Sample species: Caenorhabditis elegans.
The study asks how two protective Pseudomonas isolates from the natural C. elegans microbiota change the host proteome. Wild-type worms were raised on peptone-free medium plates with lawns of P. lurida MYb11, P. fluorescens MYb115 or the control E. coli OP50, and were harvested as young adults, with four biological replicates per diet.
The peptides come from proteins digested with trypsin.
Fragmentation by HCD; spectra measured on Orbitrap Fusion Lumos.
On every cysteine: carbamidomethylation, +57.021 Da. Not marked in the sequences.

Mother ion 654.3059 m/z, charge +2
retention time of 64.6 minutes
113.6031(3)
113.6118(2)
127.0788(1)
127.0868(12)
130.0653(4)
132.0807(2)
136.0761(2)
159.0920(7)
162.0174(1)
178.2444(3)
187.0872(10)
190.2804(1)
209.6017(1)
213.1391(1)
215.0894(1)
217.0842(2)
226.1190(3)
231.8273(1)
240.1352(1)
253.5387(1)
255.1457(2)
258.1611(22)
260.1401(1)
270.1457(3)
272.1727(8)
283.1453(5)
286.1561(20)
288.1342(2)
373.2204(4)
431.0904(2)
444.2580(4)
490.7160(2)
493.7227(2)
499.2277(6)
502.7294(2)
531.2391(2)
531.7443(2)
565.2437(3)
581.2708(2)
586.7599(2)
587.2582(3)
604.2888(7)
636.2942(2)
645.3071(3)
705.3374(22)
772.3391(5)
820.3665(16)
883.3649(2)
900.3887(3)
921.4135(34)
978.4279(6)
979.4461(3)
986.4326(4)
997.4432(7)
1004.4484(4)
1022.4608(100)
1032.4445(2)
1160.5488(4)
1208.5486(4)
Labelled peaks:
y2: 272.1727
y3: 373.2204
y4: 444.2580
y5: 604.2888
y6: 705.3374
y7: 820.3665
y8: 921.4135
y9: 1022.4608
y10: 1208.5486
b2: 286.1561
y2-17: 255.1457
y5-17: 587.2582
y9-18: 1004.4484
y9-18^2: 502.7294
a2: 258.1611
parent-18^2: 645.3071
internal TD: 217.0842
internal WT-28: 260.1401
internal ATP: 270.1457
internal WT: 288.1342
immonium W: 159.0920
Interpretation: VWTTDTCATPR - confident
Formula: C55H86N16O19S | Calculated monoisotopic mass: 1306.5976 Da | Mass error: -0.3 ppm | Matched intensity: 70% | Bonds covered: 9 of 10 | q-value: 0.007 | Source protein: C-type LECtin (hrg-11.2, Q19853) | Organism: Caenorhabditis elegans | Residues whose order the peaks leave open: P10-R11